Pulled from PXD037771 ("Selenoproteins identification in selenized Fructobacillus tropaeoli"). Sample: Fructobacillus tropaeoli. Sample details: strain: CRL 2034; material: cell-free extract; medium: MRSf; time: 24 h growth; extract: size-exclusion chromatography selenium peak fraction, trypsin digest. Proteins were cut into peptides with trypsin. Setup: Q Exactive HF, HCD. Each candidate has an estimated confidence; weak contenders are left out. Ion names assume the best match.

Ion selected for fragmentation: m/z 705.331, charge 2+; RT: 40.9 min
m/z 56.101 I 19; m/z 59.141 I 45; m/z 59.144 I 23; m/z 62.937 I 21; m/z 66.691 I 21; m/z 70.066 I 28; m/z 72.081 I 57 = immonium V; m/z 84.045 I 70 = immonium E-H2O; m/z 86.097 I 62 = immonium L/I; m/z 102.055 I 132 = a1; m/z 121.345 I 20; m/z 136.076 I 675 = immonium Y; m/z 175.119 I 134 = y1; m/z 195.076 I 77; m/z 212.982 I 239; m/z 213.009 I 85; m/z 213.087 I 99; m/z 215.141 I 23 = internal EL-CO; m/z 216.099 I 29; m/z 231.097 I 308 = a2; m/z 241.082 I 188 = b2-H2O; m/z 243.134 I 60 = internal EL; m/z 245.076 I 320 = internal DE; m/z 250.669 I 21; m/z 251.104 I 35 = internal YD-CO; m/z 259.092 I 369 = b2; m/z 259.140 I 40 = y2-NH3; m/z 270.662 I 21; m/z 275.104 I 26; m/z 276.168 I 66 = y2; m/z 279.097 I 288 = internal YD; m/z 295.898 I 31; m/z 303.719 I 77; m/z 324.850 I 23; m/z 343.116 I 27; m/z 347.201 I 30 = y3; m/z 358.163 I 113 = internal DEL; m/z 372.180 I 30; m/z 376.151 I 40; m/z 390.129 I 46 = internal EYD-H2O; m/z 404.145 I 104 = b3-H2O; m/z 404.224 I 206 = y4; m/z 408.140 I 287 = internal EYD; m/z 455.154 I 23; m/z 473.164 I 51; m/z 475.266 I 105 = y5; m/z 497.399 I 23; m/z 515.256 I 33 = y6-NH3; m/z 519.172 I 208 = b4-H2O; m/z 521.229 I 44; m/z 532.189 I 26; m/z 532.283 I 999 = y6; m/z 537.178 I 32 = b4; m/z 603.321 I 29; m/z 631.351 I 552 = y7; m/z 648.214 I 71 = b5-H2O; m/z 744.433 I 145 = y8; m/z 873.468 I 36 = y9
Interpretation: EEYDELVGAGATR (confidence 0.99)
PTMs: none
Chemical formula: C59H92N16O24
Theoretical neutral mass: 1408.6470 Da
Explained intensity: 83%
Bond coverage: 10 of 12
Residues whose order the peaks leave open: Y3-D4